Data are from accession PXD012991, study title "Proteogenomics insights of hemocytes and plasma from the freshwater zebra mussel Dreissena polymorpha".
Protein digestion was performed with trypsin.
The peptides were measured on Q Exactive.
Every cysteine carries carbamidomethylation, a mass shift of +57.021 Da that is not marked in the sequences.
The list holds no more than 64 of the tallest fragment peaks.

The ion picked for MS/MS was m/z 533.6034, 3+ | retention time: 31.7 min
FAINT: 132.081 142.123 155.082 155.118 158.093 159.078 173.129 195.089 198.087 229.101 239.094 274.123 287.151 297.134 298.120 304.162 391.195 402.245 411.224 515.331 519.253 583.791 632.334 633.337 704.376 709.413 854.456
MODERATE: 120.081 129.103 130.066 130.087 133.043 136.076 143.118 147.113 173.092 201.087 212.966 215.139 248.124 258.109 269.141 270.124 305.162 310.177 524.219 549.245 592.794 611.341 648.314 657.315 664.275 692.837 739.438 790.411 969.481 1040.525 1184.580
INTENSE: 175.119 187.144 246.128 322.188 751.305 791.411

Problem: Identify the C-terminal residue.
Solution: It is lysine (K).

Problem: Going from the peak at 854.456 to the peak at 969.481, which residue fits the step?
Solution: A gap of 115.025 fits aspartate (D), residue mass 115.027.

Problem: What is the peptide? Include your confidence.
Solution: TLAEGSADDKSLTYK [0.99]

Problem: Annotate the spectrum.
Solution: 129.103: y1-H2O, 130.087: y1-NH3, 136.076: immonium Y, 147.113: y1, 187.144: a2, 215.139: b2, 258.109: internal AEG, 310.177: y2, 411.224: y3, 583.791: y11-H2O²⁺, 592.794: y11²⁺, 611.341: y5, 648.314: y12-H2O²⁺, 657.315: y12²⁺, 692.837: y13²⁺, 739.438: y6, 854.456: y7, 969.481: y8, 1040.525: y9, 1184.580: y11